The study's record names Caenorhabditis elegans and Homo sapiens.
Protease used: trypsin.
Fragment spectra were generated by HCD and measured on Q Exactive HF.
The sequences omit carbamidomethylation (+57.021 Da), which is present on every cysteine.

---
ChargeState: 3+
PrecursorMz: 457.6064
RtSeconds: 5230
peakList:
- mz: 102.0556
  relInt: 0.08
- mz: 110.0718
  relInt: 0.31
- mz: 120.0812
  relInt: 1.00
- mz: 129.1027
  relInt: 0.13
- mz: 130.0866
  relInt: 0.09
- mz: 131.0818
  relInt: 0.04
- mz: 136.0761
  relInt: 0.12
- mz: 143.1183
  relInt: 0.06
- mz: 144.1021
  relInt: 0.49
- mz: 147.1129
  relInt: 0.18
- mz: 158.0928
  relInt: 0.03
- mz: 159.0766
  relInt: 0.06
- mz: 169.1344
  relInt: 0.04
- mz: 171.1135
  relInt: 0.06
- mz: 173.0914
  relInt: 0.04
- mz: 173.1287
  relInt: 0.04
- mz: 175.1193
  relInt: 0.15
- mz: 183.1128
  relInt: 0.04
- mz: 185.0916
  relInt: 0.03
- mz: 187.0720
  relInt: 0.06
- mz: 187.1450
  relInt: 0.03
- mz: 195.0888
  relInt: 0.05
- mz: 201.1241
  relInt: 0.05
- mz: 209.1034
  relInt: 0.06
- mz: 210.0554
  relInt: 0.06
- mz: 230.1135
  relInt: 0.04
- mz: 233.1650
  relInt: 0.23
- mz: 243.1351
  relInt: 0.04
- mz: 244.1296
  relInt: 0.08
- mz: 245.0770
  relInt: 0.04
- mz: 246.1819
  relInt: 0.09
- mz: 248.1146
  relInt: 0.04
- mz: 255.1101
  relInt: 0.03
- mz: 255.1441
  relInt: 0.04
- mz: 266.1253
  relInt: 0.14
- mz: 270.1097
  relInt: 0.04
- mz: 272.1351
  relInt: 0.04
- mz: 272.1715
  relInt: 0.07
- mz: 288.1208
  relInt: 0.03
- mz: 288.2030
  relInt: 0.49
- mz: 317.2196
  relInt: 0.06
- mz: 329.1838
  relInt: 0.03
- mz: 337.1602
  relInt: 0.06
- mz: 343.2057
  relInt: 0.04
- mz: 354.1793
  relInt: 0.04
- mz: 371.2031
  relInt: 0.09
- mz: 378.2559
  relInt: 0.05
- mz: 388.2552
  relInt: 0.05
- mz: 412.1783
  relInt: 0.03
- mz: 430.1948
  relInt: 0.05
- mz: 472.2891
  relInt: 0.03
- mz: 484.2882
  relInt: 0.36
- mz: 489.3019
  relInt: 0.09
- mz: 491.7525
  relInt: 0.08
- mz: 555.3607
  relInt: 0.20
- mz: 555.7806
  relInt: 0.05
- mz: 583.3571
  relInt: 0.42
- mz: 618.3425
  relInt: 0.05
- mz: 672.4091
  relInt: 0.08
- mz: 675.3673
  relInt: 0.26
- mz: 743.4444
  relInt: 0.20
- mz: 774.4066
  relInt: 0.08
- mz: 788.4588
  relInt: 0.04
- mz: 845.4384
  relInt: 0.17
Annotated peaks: 147.1129 y1 +K | 246.1819 y2 +V | 317.2196 y3 +A | 388.2552 y4 +A | 489.3019 y5 +T | 618.3425 y6 +E | 675.3673 y7 +G | 788.4588 y8 +L | 272.1351 b2 +DR | 371.2031 b3 +V | 484.2882 b4 +L | 583.3571 b5 +V | 129.1027 y1-H2O | 130.0866 y1-NH3 | 329.1838 y7-H2O²⁺ | 255.1101 b2-NH3 | 354.1793 b3-NH3 | 343.2057 a3 | 555.3607 a5 | 244.1296 TAA internal | 270.1097 GET-H2O internal | 288.1208 GET internal | 102.0556 imm(E)
Proposed peptides:
* DRVLVLGETAAVK: 0.99
Chemical formula: C60H107N17O19
Precursor error: +3.2 ppm
Share of listed intensity explained: 34%
Backbone bonds with an ion: 11 of 12
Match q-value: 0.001
Organism: Caenorhabditis elegans
Precursor neutral mass: 1369.797 Da
Cleavage: one end was not made by the enzyme
Residues the ladder does not order: D1-R2